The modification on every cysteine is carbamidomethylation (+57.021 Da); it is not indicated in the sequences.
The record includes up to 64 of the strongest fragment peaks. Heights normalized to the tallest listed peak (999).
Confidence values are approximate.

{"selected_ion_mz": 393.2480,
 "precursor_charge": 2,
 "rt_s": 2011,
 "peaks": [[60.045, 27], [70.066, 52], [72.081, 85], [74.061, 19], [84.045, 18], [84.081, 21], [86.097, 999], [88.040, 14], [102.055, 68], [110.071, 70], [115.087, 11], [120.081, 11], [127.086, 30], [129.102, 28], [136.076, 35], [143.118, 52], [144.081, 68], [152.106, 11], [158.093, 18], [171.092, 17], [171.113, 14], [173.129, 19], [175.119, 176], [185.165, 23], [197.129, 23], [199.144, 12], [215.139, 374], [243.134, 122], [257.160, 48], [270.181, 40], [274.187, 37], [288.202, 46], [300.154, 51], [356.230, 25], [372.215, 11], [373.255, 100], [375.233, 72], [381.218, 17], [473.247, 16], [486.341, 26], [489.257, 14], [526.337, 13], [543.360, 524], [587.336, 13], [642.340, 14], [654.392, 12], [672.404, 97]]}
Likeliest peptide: LEGIVVR
Conf.: 99%
Chemical formula: C35H64N10O10; Mass error: +1.0 ppm; Matched intensity: 81%; Backbone bonds with an ion: 6 of 6; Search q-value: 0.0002; Precursor neutral mass: 784.481 Da; Order taken from the database: none
Ion assignments: 72.081 = imm V | 84.045 = imm E-H2O | 86.097 = imm L/I | 102.055 = imm E | 143.118 = internal-GI-CO | 158.093 = y1-NH3 | 171.113 = internal-GI | 175.119 = y1 | 199.144 = internal-VV | 215.139 = a2 | 243.134 = b2 | 257.160 = y2-NH3 | 270.181 = internal-GIV | 274.187 = y2 | 300.154 = b3 | 356.230 = y3-NH3 | 373.255 = y3 | 486.341 = y4 | 526.337 = y5-NH3 | 543.360 = y5 | 654.392 = y6-H2O | 672.404 = y6

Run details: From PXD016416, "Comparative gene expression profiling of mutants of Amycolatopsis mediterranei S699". This sample is of Amycolatopsis mediterranei S699 origin. The digest was prepared with trypsin. Spectra were acquired on Q Exactive.